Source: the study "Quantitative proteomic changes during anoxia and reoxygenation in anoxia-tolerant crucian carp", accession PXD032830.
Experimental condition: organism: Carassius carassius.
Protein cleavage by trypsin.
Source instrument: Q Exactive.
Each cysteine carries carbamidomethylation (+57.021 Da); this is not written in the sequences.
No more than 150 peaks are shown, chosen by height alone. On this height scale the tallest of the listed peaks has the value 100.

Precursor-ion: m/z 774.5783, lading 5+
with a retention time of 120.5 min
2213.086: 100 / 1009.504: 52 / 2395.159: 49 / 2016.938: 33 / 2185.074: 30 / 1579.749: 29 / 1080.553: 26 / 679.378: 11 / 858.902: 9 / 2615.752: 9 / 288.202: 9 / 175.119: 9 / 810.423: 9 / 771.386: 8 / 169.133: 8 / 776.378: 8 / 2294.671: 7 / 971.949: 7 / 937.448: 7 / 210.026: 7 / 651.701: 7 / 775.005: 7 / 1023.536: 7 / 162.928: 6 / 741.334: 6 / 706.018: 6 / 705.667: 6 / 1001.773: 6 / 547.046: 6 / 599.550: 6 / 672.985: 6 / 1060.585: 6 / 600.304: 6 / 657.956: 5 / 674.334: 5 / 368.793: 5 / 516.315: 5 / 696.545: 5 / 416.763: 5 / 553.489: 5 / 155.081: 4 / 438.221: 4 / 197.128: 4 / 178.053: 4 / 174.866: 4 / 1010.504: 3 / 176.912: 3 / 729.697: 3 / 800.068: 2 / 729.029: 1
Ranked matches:
- IRDEEREGQFGYVHGVSGPVVTASSMAGAAMYELVR	90%
Modifications: none | Formula: C167H262N48O54S2 | Error: -3.1 ppm | Matched intensity: 70% | Observed mass: 3867.855 Da | Order not fixed by the main ion series: I1-V13, G15-G18, P19-V20, T22-M26, G28-A30, E33-V35
Annotation:
internal GP: 155.081
internal PV-CO: 169.133
y1: 175.119
internal PV: 197.128
y4: 516.315
b18^3: 672.985
y5: 679.378
b21^3: 771.386
y6: 810.423
b14^2: 858.902
b17-NH3^2: 971.949
y9: 1009.504
y9 13C: 1010.504
y10: 1080.553
b13: 1579.749
b18: 2016.938
a20: 2185.074
b20: 2213.086
b22-H2O: 2395.159